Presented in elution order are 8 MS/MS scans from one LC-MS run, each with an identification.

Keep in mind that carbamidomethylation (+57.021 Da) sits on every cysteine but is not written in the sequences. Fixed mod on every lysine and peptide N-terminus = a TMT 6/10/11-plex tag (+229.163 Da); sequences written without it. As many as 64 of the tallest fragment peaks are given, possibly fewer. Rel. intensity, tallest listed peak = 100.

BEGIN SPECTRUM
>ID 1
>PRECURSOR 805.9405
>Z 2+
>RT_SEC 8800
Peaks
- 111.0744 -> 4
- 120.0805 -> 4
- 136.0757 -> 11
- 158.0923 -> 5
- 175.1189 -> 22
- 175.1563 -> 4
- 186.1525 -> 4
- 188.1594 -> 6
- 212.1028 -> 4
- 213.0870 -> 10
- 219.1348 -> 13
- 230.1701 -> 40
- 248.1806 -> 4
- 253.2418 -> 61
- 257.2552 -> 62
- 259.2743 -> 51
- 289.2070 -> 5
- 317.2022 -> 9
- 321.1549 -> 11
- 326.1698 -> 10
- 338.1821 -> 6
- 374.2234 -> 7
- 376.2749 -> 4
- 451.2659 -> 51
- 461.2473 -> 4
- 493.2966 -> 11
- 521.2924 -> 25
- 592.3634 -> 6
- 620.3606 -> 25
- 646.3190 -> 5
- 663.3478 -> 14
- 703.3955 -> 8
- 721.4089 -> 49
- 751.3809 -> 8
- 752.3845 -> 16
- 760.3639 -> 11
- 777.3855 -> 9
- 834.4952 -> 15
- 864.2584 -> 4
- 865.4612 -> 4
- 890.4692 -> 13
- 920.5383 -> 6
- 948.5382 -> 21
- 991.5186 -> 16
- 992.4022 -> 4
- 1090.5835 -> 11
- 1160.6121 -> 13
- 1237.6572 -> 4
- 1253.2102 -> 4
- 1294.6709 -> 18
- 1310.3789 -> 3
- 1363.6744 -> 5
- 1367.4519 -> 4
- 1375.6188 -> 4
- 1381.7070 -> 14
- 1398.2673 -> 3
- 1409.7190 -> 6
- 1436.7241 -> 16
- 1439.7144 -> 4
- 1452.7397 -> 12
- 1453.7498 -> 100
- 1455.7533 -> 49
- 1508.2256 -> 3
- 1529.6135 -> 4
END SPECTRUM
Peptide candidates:
  SGFVTLNPDLYR	0.99
Calculated monoisotopic mass: 1609.8667 Da
Explained intensity: 50%
Organism: Mytilus galloprovincialis
Measured neutral mass: 1609.866 Da
Fragment annotation: 120.0805 (F immonium) | 136.0757 (Y immonium) | 158.0923 (y1-NH3+) | 175.1189 (y1+) | 212.1028 (int NP) | 213.0870 (int PD) | 230.1701 (whole tag) | 289.2070 (a1+) | 317.2022 (b1+) | 321.1549 (y2-NH3+) | 326.1698 (int PDL) | 338.1821 (y2+) | 374.2234 (b2+) | 451.2659 (y3+) | 493.2966 (a3+) | 521.2924 (b3+) | 592.3634 (a4+) | 620.3606 (b4+) | 646.3190 (y5-NH3+) | 663.3478 (y5+) | 703.3955 (b5-H2O+) | 721.4089 (b5+) | 760.3639 (y6-NH3+) | 777.3855 (y6+) | 834.4952 (b6+) | 890.4692 (y7+) | 920.5383 (a7+) | 948.5382 (b7+) | 991.5186 (y8+) | 1090.5835 (y9+) | 1160.6121 (b9+) | 1237.6572 (y10+) | 1294.6709 (y11+)

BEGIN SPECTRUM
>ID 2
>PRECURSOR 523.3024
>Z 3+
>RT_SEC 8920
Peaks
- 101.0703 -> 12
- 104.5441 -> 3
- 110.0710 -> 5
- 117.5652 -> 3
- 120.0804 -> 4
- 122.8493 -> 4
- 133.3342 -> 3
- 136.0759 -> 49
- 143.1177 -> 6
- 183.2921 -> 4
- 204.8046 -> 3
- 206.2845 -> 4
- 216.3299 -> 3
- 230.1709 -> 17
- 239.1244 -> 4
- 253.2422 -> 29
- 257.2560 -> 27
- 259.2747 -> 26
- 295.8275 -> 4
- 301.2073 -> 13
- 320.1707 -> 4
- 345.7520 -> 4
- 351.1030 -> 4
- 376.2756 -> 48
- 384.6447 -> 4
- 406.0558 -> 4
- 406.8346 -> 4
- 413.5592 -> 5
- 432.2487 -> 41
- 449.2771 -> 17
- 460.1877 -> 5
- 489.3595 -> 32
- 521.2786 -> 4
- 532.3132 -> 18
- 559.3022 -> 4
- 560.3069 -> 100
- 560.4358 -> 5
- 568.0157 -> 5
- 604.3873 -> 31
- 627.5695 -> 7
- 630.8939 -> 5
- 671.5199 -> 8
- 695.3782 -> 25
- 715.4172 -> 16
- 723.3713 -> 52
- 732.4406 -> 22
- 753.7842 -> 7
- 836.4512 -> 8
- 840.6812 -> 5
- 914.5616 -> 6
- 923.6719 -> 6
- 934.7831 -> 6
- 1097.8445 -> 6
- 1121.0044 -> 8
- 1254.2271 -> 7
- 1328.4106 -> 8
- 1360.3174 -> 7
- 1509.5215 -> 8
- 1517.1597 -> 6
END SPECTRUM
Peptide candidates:
  AMQYLQDLK	0.99
Calculated monoisotopic mass: 1566.8845 Da
Explained intensity: 62%
Organism: Mytilus galloprovincialis
Measured neutral mass: 1566.885 Da
Fragment annotation: 101.0703 (Q immonium) | 136.0759 (Y immonium) | 230.1709 (whole tag) | 301.2073 (b1+) | 376.2756 (y1+) | 432.2487 (b2+) | 489.3595 (y2+) | 532.3132 (a3+) | 560.3069 (b3+) | 604.3873 (y3+) | 695.3782 (a4+) | 715.4172 (y4-NH3+) | 723.3713 (b4+) | 732.4406 (y4+) | 836.4512 (b5+)

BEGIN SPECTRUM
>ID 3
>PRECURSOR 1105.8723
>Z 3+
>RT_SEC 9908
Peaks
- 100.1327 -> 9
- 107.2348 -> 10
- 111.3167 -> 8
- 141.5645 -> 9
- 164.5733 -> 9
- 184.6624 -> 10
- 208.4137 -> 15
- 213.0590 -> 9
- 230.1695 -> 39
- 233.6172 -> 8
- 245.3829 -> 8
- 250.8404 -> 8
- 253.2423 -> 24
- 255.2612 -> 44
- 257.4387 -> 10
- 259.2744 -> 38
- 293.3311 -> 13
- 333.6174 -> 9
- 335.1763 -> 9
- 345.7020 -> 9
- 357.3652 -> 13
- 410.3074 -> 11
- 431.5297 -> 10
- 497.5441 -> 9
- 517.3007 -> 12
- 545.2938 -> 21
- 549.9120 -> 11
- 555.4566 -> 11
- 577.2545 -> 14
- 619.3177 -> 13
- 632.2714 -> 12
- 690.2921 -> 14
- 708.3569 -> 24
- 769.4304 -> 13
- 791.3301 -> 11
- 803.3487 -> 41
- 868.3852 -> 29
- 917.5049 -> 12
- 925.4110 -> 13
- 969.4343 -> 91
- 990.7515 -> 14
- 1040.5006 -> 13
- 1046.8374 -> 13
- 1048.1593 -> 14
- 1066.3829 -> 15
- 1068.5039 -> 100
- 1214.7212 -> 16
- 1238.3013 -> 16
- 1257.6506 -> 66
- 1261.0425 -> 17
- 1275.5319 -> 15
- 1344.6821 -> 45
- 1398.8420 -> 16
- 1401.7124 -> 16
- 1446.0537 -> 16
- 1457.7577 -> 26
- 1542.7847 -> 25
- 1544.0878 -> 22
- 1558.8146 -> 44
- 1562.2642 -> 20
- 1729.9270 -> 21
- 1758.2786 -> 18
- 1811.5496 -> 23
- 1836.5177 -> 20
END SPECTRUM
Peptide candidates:
  WEYCTVPFCDGITISPKPEQNCR	0.99
Calculated monoisotopic mass: 3314.5928 Da
Explained intensity: 46%
Organism: Mytilus galloprovincialis
Measured neutral mass: 3314.595 Da
Fragment annotation: 230.1695 (whole tag) | 517.3007 (a2+) | 545.2938 (b2+) | 577.2545 (y4+) | 690.2921 (int PFCDGI) | 708.3569 (b3+) | 803.3487 (y6+) | 868.3852 (b4+) | 969.4343 (b5+) | 1040.5006 (a6+) | 1068.5039 (b6+) | 1257.6506 (y8+) | 1344.6821 (y9+) | 1457.7577 (y10+) | 1558.8146 (y11+) | 1562.2642 (b22-H2O++)

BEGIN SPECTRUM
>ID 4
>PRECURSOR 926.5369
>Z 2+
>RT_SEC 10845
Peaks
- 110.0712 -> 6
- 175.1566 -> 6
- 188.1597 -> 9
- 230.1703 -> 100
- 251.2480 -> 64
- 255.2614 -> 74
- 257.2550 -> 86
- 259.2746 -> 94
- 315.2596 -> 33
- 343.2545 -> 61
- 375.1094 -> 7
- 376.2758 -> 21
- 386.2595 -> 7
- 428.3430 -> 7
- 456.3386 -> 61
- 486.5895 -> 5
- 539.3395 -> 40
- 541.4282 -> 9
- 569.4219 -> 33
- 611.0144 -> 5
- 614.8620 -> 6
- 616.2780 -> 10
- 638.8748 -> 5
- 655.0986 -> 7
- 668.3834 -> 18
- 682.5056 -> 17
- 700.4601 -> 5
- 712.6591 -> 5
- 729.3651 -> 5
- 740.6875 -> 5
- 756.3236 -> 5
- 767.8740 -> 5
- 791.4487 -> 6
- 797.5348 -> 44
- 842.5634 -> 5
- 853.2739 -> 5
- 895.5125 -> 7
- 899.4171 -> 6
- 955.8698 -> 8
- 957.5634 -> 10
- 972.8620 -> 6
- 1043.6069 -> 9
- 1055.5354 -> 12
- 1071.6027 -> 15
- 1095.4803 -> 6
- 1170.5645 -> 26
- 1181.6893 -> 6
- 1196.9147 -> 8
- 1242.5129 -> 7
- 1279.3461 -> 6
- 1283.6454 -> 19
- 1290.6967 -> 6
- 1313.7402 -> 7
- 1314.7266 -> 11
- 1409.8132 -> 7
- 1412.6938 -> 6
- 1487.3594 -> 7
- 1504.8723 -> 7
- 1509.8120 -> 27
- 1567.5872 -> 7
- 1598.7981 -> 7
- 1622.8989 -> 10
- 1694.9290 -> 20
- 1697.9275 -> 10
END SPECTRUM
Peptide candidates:
  ILLLDCNLEYK	0.99
Calculated monoisotopic mass: 1851.0582 Da
Explained intensity: 49%
Organism: Mytilus galloprovincialis
Measured neutral mass: 1851.059 Da
Fragment annotation: 230.1703 (whole tag) | 315.2596 (a1+) | 343.2545 (b1+) | 376.2758 (y1+) | 428.3430 (a2+) | 456.3386 (b2+) | 539.3395 (y2+) | 541.4282 (a3+) | 569.4219 (b3+) | 668.3834 (y3+) | 682.5056 (b4+) | 797.5348 (b5+) | 895.5125 (y5+) | 957.5634 (b6+) | 1043.6069 (a7+) | 1055.5354 (y6+) | 1071.6027 (b7+) | 1170.5645 (y7+) | 1283.6454 (y8+) | 1313.7402 (b9+) | 1509.8120 (y10+)

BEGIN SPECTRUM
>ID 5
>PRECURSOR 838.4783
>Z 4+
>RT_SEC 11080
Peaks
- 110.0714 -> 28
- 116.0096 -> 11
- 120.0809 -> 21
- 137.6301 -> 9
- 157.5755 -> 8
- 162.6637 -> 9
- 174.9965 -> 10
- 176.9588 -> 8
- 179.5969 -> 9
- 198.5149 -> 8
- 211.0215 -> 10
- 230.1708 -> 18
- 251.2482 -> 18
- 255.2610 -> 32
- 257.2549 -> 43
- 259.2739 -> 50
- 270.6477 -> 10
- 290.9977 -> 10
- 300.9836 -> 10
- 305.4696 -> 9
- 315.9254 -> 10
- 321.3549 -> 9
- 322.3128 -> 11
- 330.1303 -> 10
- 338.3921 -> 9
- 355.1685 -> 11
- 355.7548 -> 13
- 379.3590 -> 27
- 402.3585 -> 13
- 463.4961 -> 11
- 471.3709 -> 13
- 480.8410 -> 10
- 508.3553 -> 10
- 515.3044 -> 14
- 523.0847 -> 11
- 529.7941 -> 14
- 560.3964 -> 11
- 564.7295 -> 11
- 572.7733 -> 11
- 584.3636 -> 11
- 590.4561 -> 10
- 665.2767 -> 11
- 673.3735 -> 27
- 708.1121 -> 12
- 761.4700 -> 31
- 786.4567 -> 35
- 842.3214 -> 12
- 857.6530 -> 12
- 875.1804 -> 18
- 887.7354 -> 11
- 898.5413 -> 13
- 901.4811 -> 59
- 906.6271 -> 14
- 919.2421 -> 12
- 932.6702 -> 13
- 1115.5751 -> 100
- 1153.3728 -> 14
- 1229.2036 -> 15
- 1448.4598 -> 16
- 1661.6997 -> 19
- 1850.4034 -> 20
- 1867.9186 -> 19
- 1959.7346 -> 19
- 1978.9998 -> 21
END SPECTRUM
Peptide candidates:
  GDITGLDVDVIVNAANKDLAHSGGLAK	0.90
Calculated monoisotopic mass: 3349.8814 Da
Explained intensity: 31%
Organism: Mytilus galloprovincialis
Measured neutral mass: 3349.884 Da
Fragment annotation: 110.0714 (H immonium) | 230.1708 (whole tag) | 330.1303 (int DVD) | 515.3044 (b3+) | 560.3964 (y3+) | 673.3735 (b5+) | 761.4700 (y6+) | 786.4567 (b6+) | 898.5413 (y7+) | 901.4811 (b7+) | 1115.5751 (b9+)

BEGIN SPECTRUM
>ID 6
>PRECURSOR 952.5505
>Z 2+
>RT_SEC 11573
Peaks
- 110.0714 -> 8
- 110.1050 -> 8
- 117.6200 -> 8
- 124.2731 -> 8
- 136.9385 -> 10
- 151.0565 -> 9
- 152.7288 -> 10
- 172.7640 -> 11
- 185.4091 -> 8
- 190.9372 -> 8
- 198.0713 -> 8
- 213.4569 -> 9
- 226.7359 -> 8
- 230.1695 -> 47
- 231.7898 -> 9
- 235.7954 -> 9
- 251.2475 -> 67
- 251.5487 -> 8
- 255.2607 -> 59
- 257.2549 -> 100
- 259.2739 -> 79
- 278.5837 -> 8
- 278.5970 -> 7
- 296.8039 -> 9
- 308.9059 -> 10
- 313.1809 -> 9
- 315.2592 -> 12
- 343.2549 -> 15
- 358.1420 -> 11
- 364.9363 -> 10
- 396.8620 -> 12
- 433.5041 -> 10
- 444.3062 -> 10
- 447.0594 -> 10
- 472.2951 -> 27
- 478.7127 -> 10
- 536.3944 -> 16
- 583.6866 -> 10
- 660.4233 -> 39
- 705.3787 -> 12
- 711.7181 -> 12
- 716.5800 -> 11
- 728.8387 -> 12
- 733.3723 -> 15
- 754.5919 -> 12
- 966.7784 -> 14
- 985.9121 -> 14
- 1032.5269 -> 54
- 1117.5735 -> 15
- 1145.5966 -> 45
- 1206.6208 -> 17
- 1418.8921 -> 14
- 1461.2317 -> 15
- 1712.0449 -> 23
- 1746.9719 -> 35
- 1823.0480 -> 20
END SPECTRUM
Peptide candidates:
  LECTLGEIVGLGGK	0.90
Calculated monoisotopic mass: 1903.0854 Da
Explained intensity: 26%
Organism: Mytilus galloprovincialis
Measured neutral mass: 1903.086 Da
Fragment annotation: 230.1695 (whole tag) | 315.2592 (a1+) | 343.2549 (b1+) | 444.3062 (a2+) | 472.2951 (b2+) | 660.4233 (y5+) | 705.3787 (a4+) | 733.3723 (b4+) | 1032.5269 (b7+) | 1145.5966 (b8+)

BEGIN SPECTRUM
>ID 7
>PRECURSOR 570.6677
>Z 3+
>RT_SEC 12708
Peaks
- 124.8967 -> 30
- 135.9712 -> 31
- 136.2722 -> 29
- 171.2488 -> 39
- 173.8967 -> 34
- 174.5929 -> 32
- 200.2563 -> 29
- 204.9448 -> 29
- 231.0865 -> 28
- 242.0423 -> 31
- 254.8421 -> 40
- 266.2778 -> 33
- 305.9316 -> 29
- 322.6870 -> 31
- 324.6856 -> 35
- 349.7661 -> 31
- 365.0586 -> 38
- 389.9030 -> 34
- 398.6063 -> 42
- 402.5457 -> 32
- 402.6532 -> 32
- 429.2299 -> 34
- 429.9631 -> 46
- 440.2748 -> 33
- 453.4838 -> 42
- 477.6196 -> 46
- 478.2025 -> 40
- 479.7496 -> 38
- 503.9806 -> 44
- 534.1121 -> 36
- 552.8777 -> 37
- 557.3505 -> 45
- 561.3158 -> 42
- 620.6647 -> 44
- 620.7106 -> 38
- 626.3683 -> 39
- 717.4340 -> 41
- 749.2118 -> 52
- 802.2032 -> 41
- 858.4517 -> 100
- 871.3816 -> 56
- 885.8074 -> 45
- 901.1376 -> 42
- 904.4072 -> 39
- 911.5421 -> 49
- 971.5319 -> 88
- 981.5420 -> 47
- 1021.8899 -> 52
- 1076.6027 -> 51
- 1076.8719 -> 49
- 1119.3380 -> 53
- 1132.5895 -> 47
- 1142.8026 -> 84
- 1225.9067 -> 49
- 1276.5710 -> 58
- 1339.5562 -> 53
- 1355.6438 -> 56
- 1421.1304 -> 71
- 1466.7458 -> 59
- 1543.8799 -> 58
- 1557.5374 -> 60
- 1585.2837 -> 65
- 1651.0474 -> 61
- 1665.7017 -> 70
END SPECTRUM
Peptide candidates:
  DLVWDLIYSK	0.90
Calculated monoisotopic mass: 1708.9806 Da
Explained intensity: 11%
Organism: Mytilus galloprovincialis
Measured neutral mass: 1708.981 Da
Fragment annotation: 440.2748 (b2-H2O+) | 557.3505 (b3+) | 626.3683 (y3+) | 858.4517 (b5+) | 971.5319 (b6+)

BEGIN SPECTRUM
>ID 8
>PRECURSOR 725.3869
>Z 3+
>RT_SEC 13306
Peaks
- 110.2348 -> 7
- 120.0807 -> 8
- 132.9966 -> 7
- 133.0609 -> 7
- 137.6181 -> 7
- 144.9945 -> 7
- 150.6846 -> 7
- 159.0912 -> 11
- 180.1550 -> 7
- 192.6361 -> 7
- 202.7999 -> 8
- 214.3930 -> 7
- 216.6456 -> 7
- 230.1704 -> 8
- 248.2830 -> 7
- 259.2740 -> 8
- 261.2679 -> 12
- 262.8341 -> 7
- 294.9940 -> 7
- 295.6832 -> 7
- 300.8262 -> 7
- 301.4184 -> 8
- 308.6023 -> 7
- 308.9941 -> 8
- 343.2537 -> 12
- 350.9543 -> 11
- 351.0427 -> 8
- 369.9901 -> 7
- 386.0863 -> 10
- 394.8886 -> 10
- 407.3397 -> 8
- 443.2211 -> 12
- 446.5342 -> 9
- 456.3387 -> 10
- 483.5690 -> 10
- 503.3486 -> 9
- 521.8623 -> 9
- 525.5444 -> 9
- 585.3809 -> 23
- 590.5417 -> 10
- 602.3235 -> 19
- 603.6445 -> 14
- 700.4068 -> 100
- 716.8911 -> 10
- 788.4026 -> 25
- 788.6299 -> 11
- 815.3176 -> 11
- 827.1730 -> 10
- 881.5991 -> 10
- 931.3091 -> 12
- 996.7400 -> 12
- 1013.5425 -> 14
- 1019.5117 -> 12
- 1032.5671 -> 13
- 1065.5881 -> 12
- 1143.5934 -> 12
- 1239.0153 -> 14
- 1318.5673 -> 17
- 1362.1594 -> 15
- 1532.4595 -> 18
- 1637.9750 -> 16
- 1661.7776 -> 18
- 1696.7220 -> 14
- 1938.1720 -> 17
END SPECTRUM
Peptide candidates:
  LLEDPFSLNQWLAENR	0.90
Calculated monoisotopic mass: 2173.1371 Da
Explained intensity: 33%
Organism: Mytilus galloprovincialis
Measured neutral mass: 2173.139 Da
Fragment annotation: 120.0807 (F immonium) | 159.0912 (W immonium) | 230.1704 (whole tag) | 343.2537 (b1+) | 443.2211 (int SLNQ) | 456.3387 (b2+) | 585.3809 (b3+) | 602.3235 (y5+) | 700.4068 (b4+) | 788.4026 (y6+) | 1013.5425 (b7-H2O+) | 1143.5934 (y9+)

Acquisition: Sample organism: Mytilus galloprovincialis. Conditions of this sample: run type: fraction series; material: gills; mixed conditions: control, solvent control (acetone) and TDCPP 10 µg/L at 7 and 28 days; extract: high pH reversed-phase peptide fraction; fraction: fraction 6. Digested with trypsin. Instrument | LTQ Orbitrap Elite.